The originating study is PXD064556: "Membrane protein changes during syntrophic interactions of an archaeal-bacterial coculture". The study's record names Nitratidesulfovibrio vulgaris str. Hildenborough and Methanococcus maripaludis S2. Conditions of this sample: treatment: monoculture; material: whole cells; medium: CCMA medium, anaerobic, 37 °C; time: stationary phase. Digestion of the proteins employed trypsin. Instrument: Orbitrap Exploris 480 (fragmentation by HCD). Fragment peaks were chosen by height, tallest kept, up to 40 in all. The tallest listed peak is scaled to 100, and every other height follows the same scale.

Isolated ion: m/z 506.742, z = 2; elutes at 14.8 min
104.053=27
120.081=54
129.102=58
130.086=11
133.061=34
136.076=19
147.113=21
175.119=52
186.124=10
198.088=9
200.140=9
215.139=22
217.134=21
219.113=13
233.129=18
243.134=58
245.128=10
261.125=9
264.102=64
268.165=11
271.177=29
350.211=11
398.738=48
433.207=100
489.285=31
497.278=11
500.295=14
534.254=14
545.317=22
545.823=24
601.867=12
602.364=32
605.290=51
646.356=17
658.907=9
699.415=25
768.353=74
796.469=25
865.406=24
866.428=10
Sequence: FPYAENSGK
Certainty: 0.99
Chemical formula: C46H65N11O15 | Source protein: Valine--tRNA ligase (valS, Q6LZP0) | Observed mass: 1011.469 Da | Order not shown by the fragments: E5-G8
Peak annotations: {"y8^2": 433.207, "y7": 768.353, "y1-18": 129.102, "imm(F)": 120.081, "y6": 605.290, "y8": 865.406, "a2": 217.134, "y1": 147.113, "imm(Y)": 136.076, "y5": 534.254, "y1-17": 130.086, "b2": 245.128, "y2-18": 186.124}